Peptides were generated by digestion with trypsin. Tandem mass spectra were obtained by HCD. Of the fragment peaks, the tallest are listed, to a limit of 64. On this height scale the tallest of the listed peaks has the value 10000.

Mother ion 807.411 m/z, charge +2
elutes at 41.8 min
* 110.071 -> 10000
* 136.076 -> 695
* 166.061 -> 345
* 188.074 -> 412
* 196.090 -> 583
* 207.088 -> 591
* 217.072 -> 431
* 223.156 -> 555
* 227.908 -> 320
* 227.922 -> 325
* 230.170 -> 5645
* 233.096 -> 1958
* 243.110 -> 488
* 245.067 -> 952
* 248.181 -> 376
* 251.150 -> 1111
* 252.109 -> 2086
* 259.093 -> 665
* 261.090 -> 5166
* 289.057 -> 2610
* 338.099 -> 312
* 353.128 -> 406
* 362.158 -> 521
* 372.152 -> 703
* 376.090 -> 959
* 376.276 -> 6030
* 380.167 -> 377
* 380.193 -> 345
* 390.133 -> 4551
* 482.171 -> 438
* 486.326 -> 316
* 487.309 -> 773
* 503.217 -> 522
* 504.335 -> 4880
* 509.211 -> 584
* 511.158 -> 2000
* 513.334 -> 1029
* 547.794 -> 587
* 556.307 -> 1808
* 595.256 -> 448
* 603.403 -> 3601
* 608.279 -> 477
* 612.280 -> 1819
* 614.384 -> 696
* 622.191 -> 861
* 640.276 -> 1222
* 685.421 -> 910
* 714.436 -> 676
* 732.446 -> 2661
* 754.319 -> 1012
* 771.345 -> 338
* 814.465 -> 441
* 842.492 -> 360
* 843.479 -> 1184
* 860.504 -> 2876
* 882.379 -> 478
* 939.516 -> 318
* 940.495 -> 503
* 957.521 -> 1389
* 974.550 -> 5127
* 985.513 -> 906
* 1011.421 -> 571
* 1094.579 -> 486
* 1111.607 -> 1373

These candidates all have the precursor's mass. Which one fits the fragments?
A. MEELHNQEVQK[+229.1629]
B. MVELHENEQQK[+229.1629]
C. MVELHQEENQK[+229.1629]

MEELHNQEVQK[+229.1629], listed as A.

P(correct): 99%
Marked peaks: Imm-H 110.071, y1 376.276, tag ion 230.170, b2 261.090, y6 974.550, y2 504.335, b3 390.133, y3 603.403, y5 860.504, y4 732.446, internal HN 252.109, a2 233.096, a5 612.280, y7^2 556.307, y6-NH3 957.521, y7 1111.607, b5 640.276, y5-NH3 843.479, internal LH 251.150, b6 754.319, y2-NH3 487.309, internal NQE 372.152, y4-H2O 714.436, internal EE 259.093, y7-NH3^2 547.794, internal HNQE 509.211, b8 1011.421, internal LH-CO 223.156, b4 503.217, internal NQ 243.110, y7-NH3 1094.579, b7 882.379, internal HNQ 380.167, y5-H2O 842.492, internal ELH 380.193, y2-H2O 486.326